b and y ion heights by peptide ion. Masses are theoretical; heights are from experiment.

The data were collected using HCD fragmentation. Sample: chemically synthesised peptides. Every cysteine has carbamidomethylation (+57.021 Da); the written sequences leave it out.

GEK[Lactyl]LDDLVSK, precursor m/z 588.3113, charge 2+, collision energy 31
147.113 22 y1
187.071 33 b2
234.145 61 y2
281.166 1 y5++
333.213 32 y3
387.187 73 b3
395.221 1 y7++
446.297 18 y4
471.743 1 b8++
495.279 30 y8++
500.271 8 b4
559.801 1 y9++
561.324 18 y5
615.298 1 b5
676.351 72 y6
730.325 1 b6
789.435 100 y7
843.409 4 b7
989.551 31 y8
1029.510 1 b9
1118.594 1 y9

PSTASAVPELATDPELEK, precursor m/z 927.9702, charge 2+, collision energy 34
147.113 18 y1
185.092 13 b2
276.155 5 y2
286.140 11 b3
357.177 15 b4
444.209 9 b5
515.246 22 b6
518.282 16 y4
614.314 9 b7
615.335 100 y5
730.362 8 y6
831.409 11 y7
902.447 11 y8
1015.531 7 y9
1144.573 73 y10
1241.626 97 y11
1340.694 5 y12

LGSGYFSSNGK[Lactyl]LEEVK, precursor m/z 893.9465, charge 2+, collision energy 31
147.113 49 y1
171.113 36 b2
246.181 31 y2
258.145 17 b3
315.166 11 b4
375.224 22 y3
478.230 14 b5
504.266 25 y4
585.775 1 b11++
617.350 32 y5
625.298 8 b6
655.335 5 y11++
712.330 1 b7
771.360 14 b14++
817.467 2 y6
837.404 7 y15++
874.488 23 y7
988.531 16 y8
1075.563 52 y9
1162.595 100 y10
1283.627 3 b12
1309.663 48 y11
1472.727 13 y12
1529.748 17 y13
1541.712 1 b14
1673.802 9 y15